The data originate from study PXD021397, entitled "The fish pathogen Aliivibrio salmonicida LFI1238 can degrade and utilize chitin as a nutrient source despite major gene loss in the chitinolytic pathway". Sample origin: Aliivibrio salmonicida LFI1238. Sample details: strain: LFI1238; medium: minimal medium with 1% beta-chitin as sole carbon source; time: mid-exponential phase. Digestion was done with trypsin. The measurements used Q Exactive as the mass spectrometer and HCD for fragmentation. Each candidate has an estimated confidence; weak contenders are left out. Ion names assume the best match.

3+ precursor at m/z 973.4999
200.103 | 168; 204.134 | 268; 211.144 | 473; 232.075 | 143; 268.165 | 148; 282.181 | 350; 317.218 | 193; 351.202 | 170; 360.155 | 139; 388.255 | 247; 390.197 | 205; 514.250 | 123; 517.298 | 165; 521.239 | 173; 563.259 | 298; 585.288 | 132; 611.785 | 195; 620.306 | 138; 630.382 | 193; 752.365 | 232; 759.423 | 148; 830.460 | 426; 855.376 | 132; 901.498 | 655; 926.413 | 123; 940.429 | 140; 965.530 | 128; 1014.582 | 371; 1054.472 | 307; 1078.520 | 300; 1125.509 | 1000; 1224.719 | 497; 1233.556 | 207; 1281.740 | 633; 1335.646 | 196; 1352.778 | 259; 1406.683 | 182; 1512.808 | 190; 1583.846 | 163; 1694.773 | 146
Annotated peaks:
204.134: y2
317.218: y3
388.255: y4
517.298: y5
630.382: y6
759.423: y7
830.460: y8
901.498: y9
1014.582: y10
1224.719: y12
1281.740: y13
1352.778: y14
1512.808: y15
1583.846: y16
200.103: b2
752.365: b8
940.429: b10
1054.472: b11
1125.509: b12
563.259: b12^2
611.785: b13^2
1335.646: b14
1406.683: b15
1694.773: b18
211.144: int(PI)
232.075: int(AC(+57.02))
268.165: int(GPL)
282.181: int(API)
Ranked matches:
* AQASTHGVGMNAPIAC(+57.02)AGPLLAAELEALGK	firm
Formula: C125H208N36O40S2 | Calculated monoisotopic mass: 2917.4790 Da | Intensity explained: 81% | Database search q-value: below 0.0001 | Organism: Aliivibrio salmonicida